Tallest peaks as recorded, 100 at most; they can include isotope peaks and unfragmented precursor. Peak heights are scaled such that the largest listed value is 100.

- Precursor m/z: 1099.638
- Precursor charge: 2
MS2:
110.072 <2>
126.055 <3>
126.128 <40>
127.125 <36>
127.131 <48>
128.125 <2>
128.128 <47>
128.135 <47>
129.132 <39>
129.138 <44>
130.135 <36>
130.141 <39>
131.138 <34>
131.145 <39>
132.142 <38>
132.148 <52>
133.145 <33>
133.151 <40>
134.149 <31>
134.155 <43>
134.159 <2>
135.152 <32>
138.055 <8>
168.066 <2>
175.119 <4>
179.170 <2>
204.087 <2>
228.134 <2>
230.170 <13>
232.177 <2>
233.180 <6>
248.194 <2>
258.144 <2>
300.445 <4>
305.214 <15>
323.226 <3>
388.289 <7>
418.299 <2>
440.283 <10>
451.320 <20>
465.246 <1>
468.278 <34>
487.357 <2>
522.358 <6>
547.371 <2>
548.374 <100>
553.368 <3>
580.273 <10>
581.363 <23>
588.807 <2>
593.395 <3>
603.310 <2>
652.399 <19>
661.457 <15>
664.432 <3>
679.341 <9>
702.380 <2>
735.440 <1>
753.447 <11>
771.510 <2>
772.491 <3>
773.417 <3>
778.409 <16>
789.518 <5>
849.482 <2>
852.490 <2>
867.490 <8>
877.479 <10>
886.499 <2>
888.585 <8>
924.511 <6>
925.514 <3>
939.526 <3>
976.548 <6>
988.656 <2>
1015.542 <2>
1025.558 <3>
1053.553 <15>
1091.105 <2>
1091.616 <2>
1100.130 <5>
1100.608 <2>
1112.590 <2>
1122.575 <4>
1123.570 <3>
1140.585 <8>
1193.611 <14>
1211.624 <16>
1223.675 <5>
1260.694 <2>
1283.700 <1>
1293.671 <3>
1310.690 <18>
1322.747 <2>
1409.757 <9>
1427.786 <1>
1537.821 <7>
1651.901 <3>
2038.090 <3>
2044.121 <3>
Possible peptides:
1. (+304.21)-YIATNGESAVVQLPK(+304.21), high
Modified residues: a TMTpro tag on the N-terminus and a TMTpro tag on K15
Chemical formula: C87[13C]14H166N20[15N]4O29
Species: Homo sapiens
Cleavage: one end was not made by the enzyme
Order not fixed by the main ion series: none
Annotation: 126.128 (tag reporter), 127.125 (tag reporter), 127.131 (tag reporter), 128.125 (tag reporter), 128.128 (tag reporter), 128.135 (tag reporter), 129.132 (tag reporter), 129.138 (tag reporter), 130.135 (tag reporter), 130.141 (tag reporter), 131.138 (tag reporter), 131.145 (tag reporter), 132.142 (tag reporter), 132.148 (tag reporter), 133.145 (tag reporter), 133.151 (tag reporter), 134.149 (tag reporter), 134.155 (tag reporter), 134.159 (tag reporter), 135.152 (tag reporter), 228.134 (internal VQ), 258.144 (internal SAV), 305.214 (intact tag), 440.283 (a1), 451.320 (y1), 468.278 (b1), 548.374 (y2), 553.368 (a2), 581.363 (b2), 652.399 (b3), 661.457 (y3), 735.440 (b4-H2O), 753.447 (b4), 771.510 (y4-H2O), 772.491 (y4-NH3), 789.518 (y4), 849.482 (b5-H2O), 867.490 (b5), 888.585 (y5), 924.511 (b6), 925.514 (b6 13C), 1025.558 (a7), 1053.553 (b7), 1112.590 (a8), 1122.575 (b8-H2O), 1123.570 (b8-H2O 13C), 1140.585 (b8), 1193.611 (b9-H2O), 1211.624 (b9), 1293.671 (b10-NH3), 1310.690 (b10), 1409.757 (b11), 1537.821 (b12)

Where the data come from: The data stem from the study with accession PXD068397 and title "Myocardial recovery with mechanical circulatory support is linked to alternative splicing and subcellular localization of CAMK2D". Sample from Homo sapiens. Proteolysis was carried out with trypsin. Recorded on Q Exactive HF-X. These are deconvoluted peaks, so an ion of higher charge, the precursor included, can appear at its 1+ m/z.